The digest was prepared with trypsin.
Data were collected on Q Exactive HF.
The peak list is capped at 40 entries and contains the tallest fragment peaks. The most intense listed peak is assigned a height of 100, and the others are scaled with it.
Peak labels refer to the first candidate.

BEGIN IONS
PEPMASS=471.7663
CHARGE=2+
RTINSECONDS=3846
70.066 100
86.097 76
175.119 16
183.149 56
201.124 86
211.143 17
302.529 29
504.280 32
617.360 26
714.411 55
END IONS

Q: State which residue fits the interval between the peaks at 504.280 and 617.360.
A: Here the gap is 113.080, a match for leucine or isoleucine (L/I) with its residue mass of 113.084.

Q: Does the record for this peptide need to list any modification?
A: Nope.

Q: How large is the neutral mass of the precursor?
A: Subtract 1.00728 from the m/z and multiply the result by 2: 941.518 Da.

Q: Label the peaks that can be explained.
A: 70.066 -> imm. P, 86.097 -> imm. L/I, 175.119 -> y1, 183.149 -> int LP-CO, 201.124 -> a2, 211.143 -> int LP, 504.280 -> y4, 617.360 -> y5, 714.411 -> y6

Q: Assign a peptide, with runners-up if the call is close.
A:
- DLPLSELR (almost certain)

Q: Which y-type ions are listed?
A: y1, y4, y5 and y6.

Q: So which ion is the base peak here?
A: m/z 70.066 is assigned as imm. P, that is, the immonium ion of proline.

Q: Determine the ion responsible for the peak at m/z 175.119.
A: Assignment for m/z 175.119: y1, i.e. the last residue (R), charge 1+.